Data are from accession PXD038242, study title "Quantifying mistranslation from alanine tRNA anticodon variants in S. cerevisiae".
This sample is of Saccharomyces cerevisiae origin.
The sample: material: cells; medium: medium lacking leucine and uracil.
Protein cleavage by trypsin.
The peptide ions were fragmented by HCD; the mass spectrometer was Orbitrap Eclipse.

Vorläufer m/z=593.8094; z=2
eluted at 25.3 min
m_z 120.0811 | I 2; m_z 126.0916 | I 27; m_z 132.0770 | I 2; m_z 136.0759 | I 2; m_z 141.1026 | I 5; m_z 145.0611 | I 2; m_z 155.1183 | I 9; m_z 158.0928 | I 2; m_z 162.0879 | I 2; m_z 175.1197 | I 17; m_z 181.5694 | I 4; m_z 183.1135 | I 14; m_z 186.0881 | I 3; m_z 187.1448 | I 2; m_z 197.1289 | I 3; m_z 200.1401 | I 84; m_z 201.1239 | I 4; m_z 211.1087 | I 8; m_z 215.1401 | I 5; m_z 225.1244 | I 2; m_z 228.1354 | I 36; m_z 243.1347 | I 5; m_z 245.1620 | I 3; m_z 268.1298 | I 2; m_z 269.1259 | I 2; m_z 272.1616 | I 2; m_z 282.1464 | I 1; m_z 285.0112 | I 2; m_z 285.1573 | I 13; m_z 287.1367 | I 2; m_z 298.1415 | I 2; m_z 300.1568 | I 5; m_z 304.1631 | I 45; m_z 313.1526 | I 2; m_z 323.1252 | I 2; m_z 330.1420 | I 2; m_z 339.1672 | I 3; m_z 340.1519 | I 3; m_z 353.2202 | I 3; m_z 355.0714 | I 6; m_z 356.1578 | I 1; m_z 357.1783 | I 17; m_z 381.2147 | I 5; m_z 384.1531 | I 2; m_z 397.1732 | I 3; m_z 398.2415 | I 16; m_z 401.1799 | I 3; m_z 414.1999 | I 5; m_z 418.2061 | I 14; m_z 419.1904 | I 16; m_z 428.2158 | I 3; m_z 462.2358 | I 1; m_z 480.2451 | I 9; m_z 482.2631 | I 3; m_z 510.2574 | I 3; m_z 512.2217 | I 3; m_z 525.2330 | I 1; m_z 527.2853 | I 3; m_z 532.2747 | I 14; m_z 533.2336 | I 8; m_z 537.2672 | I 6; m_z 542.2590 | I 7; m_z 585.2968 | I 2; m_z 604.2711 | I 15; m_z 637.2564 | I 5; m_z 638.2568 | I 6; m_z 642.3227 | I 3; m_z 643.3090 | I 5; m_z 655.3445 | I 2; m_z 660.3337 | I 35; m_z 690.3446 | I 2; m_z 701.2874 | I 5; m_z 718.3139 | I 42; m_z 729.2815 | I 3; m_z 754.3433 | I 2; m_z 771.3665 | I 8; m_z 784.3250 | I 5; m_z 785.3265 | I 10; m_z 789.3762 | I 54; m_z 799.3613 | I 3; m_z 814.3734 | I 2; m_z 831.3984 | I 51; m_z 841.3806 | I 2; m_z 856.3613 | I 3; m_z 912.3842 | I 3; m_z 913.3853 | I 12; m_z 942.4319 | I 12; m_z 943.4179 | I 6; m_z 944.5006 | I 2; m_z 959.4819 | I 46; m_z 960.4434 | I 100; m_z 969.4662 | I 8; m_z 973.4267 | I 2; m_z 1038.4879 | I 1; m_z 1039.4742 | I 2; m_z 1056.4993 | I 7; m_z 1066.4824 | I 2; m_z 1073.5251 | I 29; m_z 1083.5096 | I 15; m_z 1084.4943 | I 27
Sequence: INK[+42.0106]EQIDER (very strong, 99%)
Formula: C49H83N15O19
Monoisotopic mass: 1185.5990 Da
Error: +4.4 ppm
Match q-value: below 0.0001
Source protein: rRNA processing protein RCL1 (RCL1, Q08096)
Residues: 313-321
Organism: Saccharomyces cerevisiae
Measured neutral mass: 1185.604 Da
Order not shown by the fragments: none
Identified fragments: a2 (200.14), y6 (789.38), y7 (959.48), y2 (304.16), b2 (228.14), y5 (660.33), y8 (1073.53), imm. K(ac)-NH3 (126.09), y1 (175.12), y3 (419.19), b3 (398.24), y4 (532.27), int NK[+42.0106] (285.16), y7^2 (480.25), b2-NH3 (211.11), y6-H2O (771.37), y8-NH3 (1056.50), int NK[+42.0106]EQ (542.26), y8^2 (537.27), int NK[+42.0106]E (414.20), y5-NH3 (643.31), b3-NH3 (381.21), int K[+42.0106]E (300.16), b4-NH3 (510.26), y3-H2O (401.18), b4 (527.29), int K[+42.0106]EQ (428.22), y5-H2O (642.32), int K[+42.0106]E-CO (272.16), b5 (655.34), y1-NH3 (158.09), prec-NH3^2 (585.30), y2-NH3 (287.14), int K[+42.0106]E-H2O (282.15)
Further peaks fit a co-eluting peptide: NIELNADNER [z=2] - b3 (357.18), y3 (418.21), y4 (533.23), y5 (604.27), y6 (718.31), y7 (831.40), y8 (960.44)